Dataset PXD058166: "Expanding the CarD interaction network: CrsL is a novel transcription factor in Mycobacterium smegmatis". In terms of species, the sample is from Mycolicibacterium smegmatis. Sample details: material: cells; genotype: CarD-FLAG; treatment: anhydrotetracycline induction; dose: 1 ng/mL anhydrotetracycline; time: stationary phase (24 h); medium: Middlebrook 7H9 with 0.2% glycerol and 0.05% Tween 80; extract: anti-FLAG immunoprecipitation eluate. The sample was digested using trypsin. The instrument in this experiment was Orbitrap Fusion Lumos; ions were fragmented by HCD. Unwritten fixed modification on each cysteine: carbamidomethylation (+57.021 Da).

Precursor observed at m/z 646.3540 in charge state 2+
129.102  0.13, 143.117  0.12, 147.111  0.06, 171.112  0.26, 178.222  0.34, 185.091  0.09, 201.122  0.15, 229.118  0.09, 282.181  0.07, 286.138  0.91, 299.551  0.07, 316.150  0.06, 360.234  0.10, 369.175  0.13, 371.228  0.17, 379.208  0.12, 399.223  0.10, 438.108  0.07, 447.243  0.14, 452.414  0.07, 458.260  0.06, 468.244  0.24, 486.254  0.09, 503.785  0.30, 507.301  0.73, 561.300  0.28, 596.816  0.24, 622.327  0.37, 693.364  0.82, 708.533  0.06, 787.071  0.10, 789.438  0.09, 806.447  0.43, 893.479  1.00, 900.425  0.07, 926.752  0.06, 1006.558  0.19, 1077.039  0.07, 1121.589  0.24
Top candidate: VADLSLADFGRK, probability 99%
Formula: C57H94N16O18
Theoretical neutral mass: 1290.6932 Da
Mass error: +0.2 ppm
Intensity explained: 84%
Bond coverage: 10 of 11
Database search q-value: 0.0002
Protein: Adenosylhomocysteinase (ahcY, A4ZHR8)
Order not fixed by the main ion series: G10-R11
Interpreted peaks:
| m/z | ion |
|---|---|
| 893.48 | y8 |
| 286.14 | b3 |
| 693.36 | y6 |
| 507.30 | y4 |
| 806.45 | y7 |
| 622.33 | y5 |
| 503.79 | y9^2+ |
| 561.30 | y10^2+ |
| 171.11 | b2 |
| 468.24 | b5-18 |
| 596.82 | y11^2+ |
| 1121.59 | y10 |
| 1006.56 | y9 |
| 371.23 | a4 |
| 201.12 | internal LS |
| 447.24 | y8^2+ |
| 129.10 | y1-18 |
| 143.12 | a2 |
| 399.22 | b4 |
| 360.23 | y3 |
| 486.25 | b5 |
| 229.12 | internal DL |
| 147.11 | y1 |
| 458.26 | a5 |
| 316.15 | internal DLS |